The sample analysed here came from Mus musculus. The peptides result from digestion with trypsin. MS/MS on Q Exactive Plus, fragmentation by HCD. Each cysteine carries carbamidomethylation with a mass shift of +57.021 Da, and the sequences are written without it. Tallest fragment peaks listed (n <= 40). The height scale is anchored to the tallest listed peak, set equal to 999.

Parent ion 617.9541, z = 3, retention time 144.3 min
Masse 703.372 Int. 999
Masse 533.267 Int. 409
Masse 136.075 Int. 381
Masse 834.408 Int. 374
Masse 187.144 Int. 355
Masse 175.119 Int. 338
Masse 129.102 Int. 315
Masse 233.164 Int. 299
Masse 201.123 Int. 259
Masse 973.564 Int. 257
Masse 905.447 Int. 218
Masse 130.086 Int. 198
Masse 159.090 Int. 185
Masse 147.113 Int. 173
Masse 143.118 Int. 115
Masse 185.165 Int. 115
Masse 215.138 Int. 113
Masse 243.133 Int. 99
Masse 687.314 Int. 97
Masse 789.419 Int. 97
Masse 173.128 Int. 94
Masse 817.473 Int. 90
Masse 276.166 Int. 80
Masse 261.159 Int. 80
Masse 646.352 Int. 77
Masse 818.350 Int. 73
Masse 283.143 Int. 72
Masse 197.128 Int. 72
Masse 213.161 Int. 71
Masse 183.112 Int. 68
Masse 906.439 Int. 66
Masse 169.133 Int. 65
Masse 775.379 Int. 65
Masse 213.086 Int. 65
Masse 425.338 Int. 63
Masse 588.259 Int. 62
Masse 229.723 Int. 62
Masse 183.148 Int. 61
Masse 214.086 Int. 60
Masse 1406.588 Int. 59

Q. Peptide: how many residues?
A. It contains 16 residues.

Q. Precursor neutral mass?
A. Using (m/z − 1.00728) × 3, the mass is 1850.840 Da.

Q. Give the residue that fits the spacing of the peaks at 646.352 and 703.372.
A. The gap equals 57.020 and corresponds to glycine (G), which has a residue mass of 57.021.

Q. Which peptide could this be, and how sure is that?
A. TLEEDVMEAMGIQETR - secure

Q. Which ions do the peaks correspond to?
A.
ion	m/z
y6	703.372
y4	533.267
y7	834.408
a2	187.144
y1	175.119
y8	905.447
b2	215.138
int(LE)	243.133
b6	687.314
y2	276.166
y5	646.352
b7	818.350
b2-18	197.128
b5	588.259

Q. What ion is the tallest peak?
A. Ion y6 is the peak at m/z 703.372: the last 6 residues (GIQETR), charge 1+.

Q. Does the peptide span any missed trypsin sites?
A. None were missed.

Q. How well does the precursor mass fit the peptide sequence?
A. The error is +0.8 ppm relative to the theoretical m/z of 617.9536.

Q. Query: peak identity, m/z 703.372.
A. mz=703.372; ion=y6; description=the last 6 residues (GIQETR), charge 1+